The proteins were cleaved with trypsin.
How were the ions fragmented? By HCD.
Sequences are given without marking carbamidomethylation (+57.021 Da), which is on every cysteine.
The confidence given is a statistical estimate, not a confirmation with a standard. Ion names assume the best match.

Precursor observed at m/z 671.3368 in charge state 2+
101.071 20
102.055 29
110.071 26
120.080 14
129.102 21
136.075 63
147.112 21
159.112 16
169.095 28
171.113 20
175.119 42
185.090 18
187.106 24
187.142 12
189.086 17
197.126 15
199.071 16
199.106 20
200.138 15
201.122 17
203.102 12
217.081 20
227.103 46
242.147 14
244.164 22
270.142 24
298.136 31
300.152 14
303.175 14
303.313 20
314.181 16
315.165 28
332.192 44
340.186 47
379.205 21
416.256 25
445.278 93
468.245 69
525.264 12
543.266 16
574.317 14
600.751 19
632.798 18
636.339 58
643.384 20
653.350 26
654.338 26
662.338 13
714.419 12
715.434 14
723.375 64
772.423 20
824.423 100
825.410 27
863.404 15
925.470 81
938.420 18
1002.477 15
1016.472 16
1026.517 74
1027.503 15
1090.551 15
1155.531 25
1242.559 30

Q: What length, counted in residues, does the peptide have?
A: 13 residues in total.

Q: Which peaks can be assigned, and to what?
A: 175.119 y1; 379.205 y3; 636.339 y6; 723.375 y7; 824.423 y8; 925.470 y9; 1026.517 y10; 187.106 b2; 169.095 b2-H2O; 298.136 b3-H2O; 1002.477 b11-H2O; 159.112 a2; 662.338 precursor-H2O²⁺; 315.165 int GSLG; 102.055 E immonium; 120.080 F immonium

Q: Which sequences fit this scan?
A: VSETTTSGSLGFR (99%)

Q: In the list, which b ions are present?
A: b2.

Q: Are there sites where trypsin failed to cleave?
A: No missed sites.

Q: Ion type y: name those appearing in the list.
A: y1, y3, y6, y7, y8, y9 and y10.